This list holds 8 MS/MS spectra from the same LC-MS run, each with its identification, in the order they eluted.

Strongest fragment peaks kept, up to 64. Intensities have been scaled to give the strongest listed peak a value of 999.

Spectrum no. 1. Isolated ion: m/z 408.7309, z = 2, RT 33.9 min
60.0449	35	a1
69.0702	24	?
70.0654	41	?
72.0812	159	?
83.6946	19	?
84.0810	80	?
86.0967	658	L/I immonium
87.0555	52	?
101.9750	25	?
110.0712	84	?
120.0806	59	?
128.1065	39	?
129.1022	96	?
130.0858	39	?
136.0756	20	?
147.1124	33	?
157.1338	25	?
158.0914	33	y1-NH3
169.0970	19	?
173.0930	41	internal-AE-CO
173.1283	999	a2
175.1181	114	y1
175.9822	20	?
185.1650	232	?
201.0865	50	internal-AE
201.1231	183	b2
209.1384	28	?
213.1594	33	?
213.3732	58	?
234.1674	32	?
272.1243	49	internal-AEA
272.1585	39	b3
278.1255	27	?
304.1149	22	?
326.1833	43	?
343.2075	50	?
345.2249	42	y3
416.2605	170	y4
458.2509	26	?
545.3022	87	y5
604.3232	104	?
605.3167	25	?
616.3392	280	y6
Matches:
#1 SIAEALGR | confident

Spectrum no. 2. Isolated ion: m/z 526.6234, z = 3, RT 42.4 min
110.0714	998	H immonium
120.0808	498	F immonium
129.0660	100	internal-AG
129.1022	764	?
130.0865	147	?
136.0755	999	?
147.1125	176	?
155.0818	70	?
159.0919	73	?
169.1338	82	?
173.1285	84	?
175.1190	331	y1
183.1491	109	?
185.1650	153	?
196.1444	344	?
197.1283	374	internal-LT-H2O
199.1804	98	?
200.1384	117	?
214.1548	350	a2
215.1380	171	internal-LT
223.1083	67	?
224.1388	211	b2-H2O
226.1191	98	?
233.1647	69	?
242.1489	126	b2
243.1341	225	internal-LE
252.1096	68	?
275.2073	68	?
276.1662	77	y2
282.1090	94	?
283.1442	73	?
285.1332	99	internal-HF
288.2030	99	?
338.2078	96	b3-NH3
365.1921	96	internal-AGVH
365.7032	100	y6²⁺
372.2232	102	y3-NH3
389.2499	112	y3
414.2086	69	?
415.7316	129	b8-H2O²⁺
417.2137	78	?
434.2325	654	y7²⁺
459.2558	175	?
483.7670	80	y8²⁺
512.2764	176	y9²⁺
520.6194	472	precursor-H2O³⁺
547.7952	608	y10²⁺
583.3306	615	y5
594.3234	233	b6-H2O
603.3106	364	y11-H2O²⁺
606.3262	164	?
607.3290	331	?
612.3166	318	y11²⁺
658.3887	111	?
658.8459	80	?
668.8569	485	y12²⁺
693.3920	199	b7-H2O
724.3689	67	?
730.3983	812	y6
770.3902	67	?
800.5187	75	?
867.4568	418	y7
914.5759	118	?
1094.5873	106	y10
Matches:
#1 QLLEAGVHFGHLTR | confident

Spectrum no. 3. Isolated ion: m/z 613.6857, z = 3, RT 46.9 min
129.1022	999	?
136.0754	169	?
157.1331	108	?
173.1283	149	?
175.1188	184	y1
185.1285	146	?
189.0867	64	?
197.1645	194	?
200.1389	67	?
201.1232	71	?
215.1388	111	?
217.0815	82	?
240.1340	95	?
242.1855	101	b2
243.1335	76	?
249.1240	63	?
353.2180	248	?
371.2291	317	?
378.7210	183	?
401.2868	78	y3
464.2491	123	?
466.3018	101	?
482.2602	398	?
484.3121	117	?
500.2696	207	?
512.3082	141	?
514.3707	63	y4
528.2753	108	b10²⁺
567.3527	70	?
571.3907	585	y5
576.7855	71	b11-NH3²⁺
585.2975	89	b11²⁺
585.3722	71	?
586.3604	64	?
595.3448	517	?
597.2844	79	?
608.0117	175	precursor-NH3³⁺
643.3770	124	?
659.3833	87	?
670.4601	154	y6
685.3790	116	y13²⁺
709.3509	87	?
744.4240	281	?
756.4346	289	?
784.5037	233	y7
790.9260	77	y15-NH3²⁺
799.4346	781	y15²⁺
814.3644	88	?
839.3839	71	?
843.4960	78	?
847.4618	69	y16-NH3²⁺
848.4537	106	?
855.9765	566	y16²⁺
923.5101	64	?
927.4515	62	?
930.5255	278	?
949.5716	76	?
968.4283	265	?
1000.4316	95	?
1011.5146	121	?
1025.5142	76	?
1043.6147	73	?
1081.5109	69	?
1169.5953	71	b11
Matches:
#1 KILDRGEAGDNVGILLR | confident
Another precursor seems to contribute: ALISVTGPTAIGK, 2+, precursor 614.37. Ions: 185.1285 is b2; 484.3121 is b5; 643.3770 is y7; 744.4240 is y8; 843.4960 is y9; 930.5255 is y10

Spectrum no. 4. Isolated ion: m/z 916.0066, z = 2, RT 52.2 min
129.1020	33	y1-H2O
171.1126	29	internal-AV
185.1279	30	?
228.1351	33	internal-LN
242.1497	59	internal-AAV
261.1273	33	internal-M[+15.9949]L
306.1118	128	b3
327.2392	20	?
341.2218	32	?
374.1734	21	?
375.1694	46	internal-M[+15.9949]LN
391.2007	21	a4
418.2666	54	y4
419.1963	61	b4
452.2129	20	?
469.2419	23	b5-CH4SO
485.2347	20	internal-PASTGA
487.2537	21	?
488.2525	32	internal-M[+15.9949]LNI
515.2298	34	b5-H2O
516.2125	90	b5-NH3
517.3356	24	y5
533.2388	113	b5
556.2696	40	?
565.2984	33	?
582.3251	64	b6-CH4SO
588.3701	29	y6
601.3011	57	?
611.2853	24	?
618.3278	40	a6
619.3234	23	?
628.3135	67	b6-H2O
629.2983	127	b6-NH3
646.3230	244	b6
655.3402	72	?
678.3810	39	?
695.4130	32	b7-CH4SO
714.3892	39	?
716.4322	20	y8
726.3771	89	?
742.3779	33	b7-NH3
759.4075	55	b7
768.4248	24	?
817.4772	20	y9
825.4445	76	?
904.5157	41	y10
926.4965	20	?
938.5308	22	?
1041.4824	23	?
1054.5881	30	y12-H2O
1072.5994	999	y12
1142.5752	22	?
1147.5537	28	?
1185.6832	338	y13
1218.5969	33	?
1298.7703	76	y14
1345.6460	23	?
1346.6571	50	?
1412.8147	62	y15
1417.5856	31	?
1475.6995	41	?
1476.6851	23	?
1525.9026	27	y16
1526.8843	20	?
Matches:
#1 SAM[+15.9949]LNIIPASTGAAVAVTK | confident

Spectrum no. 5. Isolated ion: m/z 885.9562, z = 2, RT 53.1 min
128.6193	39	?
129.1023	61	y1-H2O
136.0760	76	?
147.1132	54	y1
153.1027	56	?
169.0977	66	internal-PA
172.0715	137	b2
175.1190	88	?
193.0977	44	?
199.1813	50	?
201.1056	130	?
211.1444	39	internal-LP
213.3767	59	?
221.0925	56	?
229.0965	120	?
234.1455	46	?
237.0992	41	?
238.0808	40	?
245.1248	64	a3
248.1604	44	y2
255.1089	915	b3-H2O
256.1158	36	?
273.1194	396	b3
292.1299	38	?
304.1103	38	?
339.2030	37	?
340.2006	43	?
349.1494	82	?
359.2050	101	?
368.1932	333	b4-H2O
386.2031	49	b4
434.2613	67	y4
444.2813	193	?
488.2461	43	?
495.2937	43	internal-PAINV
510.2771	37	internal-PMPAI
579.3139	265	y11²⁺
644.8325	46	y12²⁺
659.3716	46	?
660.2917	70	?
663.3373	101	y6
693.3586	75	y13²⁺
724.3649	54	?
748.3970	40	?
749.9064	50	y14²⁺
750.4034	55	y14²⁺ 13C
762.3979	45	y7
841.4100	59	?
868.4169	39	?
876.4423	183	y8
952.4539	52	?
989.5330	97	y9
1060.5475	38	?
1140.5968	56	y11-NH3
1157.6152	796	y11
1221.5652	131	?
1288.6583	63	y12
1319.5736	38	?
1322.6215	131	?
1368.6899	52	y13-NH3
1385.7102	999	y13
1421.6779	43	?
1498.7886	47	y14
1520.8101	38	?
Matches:
#1 NGTLPMPAINVNDSVTK | confident

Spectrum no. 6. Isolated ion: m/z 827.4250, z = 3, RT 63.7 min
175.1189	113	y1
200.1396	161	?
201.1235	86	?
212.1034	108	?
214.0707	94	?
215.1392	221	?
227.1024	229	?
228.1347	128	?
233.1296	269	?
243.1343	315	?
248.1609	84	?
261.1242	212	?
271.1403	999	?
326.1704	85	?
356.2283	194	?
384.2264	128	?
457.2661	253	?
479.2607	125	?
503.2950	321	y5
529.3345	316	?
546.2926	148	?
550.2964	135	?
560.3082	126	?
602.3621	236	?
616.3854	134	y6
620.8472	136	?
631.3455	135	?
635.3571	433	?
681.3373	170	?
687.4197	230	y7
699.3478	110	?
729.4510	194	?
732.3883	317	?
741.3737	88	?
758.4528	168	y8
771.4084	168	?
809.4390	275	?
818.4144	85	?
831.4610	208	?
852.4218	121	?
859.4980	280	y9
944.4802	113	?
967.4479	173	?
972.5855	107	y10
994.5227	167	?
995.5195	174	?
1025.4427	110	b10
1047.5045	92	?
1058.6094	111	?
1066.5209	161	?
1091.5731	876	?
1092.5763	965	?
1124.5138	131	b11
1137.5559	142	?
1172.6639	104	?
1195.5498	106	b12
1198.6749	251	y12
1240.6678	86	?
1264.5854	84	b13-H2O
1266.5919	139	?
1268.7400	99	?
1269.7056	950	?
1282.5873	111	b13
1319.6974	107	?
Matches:
#1 ADGNPNTHAFVASPEITAAIAISGR | probable
Another precursor seems to contribute: IELSSSAQTEINLPYVTATASGPK, 3+, precursor 826.43. Ions: 243.1343 is b2; 560.3082 is y6; 631.3455 is y7; 732.3883 is y8; 831.4610 is y9; 994.5227 is y10; 1091.5731 is y11

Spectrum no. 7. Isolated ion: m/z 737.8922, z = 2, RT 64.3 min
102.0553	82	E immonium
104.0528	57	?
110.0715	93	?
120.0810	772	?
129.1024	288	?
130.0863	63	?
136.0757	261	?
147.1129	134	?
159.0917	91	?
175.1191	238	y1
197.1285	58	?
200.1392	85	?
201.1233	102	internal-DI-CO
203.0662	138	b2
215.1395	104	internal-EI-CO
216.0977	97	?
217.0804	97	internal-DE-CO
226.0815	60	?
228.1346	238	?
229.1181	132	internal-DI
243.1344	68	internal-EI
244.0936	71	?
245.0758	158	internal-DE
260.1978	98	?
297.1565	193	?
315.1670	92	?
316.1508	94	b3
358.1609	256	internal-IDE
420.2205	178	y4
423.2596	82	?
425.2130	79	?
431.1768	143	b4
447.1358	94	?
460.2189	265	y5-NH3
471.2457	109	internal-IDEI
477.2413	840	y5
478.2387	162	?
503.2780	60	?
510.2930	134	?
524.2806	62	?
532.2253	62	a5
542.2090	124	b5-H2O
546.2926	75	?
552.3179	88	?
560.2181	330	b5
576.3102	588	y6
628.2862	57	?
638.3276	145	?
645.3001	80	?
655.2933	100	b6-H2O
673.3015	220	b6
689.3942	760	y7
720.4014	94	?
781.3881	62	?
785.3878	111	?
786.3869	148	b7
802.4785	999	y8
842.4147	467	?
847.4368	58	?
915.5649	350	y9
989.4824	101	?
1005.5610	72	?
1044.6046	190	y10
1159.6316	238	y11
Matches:
#1 SDIDEIILVGGSTR | confident
Another precursor seems to contribute: ASFGNKELFNNFGFNVSYR, 3+, precursor 737.69. Ions: 425.2130 is y3; 524.2806 is y4; 638.3276 is y5; 842.4147 is y7; 847.4368 is b8; 989.4824 is y8

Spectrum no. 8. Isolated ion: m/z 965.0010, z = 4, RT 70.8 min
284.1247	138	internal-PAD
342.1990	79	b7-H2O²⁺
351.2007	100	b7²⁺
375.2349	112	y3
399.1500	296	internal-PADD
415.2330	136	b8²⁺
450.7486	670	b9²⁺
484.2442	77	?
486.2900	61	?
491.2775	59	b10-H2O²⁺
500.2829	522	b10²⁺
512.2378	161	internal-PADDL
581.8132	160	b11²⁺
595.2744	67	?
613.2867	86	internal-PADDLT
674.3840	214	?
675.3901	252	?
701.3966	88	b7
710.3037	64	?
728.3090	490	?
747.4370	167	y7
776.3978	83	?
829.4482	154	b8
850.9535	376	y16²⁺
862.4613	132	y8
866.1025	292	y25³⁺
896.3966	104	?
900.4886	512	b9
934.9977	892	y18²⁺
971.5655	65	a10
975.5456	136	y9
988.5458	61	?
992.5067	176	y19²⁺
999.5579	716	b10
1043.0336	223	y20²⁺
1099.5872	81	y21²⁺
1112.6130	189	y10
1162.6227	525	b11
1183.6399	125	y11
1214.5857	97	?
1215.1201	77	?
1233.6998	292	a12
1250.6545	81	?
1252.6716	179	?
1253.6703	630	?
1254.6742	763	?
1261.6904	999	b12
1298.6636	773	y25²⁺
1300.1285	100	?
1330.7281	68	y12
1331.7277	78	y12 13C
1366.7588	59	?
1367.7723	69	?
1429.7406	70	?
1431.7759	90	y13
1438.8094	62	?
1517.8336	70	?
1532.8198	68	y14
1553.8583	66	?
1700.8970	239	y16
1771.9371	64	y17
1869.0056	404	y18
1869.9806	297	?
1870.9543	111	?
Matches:
#1 RGSITSVQAVYVPADDLTDPAPATTFAHLDATTVLSR | confident

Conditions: Species of origin: Maribacter sp. MAR_2009_72. Cells pelleted, bead-beating lysis, short SDS-PAGE run, in-gel trypsin digestion, C18 desalting; EASY-nLC 1200 with self-packed C18 column, 85 min gradient, Q Exactive HF data-dependent top 15 acquisition, label-free quantification. Experimental condition: strain: MAR_2009_72 (DSM 29384); material: cells; medium: HaHa_100V with 0.3 g/L casamino acids; treatment: galactose; dose: 2 g/L; time: harvest at OD600 0.25. Protein cleavage by trypsin. Acquisition details: instrument Q Exactive HF, fragmentation HCD.